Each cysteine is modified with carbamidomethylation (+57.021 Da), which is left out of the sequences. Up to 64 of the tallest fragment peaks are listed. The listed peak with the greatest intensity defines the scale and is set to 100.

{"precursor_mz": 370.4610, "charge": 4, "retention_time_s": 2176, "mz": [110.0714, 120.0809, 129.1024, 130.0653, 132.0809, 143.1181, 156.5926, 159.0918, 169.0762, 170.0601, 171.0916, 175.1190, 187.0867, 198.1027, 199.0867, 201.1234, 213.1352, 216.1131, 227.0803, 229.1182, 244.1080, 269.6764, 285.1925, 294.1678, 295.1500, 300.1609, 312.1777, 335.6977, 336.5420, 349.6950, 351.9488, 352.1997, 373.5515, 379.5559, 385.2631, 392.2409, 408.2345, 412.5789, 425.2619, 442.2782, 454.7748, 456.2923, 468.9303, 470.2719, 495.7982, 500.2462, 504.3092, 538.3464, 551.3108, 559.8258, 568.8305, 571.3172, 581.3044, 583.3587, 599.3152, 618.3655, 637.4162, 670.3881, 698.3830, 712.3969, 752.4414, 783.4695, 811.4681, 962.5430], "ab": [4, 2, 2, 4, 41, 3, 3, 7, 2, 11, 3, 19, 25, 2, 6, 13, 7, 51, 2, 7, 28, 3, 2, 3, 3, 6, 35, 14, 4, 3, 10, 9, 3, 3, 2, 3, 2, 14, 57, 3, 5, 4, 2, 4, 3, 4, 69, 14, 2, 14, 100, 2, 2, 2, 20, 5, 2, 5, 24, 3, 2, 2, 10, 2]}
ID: GWVEVRDVIIHR (prob. 98%)
Modifications: none
Formula: C67H107N21O17
Precursor error: -0.3 ppm
Bonds covered: 10 of 11
Matched peaks: y9++ (568.8305), y8++ (504.3092), y3 (425.2619), a2 (216.1131), y2 (312.1777), b2 (244.1080), y1 (175.1190), y10+++ (412.5789), y9-H2O++ (559.8258), y4 (538.3464), internal VE-CO (201.1234), imm(W) (159.0918), y3++ (213.1352), internal VE (229.1182), y10++ (618.3655), y7++ (454.7748), internal EVRD (500.2462), internal VRDV (470.2719), imm(H) (110.0714), y8+++ (336.5420), y2++ (156.5926), y8-NH3++ (495.7982), y4++ (269.6764), y2-H2O (294.1678), y2-NH3 (295.1500), y9+++ (379.5559), y5 (637.4162), y6 (752.4414), y3-NH3 (408.2345)

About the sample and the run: Recorded for this sample: run type: standard. Fragmentation was carried out by HCD. The peptides are synthetic standards.